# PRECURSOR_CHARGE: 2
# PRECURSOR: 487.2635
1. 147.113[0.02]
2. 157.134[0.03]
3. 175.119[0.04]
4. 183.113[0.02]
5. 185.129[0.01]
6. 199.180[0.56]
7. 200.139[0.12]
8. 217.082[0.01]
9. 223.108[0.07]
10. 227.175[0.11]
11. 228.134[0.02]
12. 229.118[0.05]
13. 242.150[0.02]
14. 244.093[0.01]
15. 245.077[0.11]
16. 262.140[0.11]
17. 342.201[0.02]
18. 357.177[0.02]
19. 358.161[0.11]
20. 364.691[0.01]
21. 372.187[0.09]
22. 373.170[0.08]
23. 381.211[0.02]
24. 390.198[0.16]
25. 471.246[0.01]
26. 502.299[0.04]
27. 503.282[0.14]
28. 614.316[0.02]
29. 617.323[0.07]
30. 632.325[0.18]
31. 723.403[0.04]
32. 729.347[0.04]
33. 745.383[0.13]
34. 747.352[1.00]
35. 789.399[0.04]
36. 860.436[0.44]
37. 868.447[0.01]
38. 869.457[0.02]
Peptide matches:
1. ILDEIQDK, probability 99%
Modified residues: none
Formula: C42H72N10O16
Precursor error: -0.3 ppm
Matched intensity: 83%
Bond coverage: 7 of 7
Precursor neutral mass: 972.512 Da
Peak annotations: y1 147.113, a2 199.180, DE-CO internal 217.082, b2 227.175, LD internal 229.118, IQ internal 242.150, QD internal 244.093, DE internal 245.077, y2 262.140, b3 342.201, IQD internal 357.177, LDE internal 358.161, y3-H2O 372.187, y3-NH3 373.170, y3 390.198, b4 471.246, y4 503.282, y5-H2O 614.316, y5 632.325, y6-H2O 729.347, y6 747.352, y7 860.436

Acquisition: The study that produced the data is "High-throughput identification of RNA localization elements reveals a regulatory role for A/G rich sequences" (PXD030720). Species of origin: Mus musculus. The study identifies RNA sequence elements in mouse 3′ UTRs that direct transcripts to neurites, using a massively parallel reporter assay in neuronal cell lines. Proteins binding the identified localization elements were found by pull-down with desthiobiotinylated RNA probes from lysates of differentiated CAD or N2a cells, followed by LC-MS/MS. Sample conditions: material: RNA pull-down eluate from differentiated neuronal cell lysate; extract: desthiobiotinylated RNA affinity purification. The protease used was trypsin. The instrument was Q Exactive HF. Where isotope peaks gave a fragment's charge, it was converted to its singly charged m/z.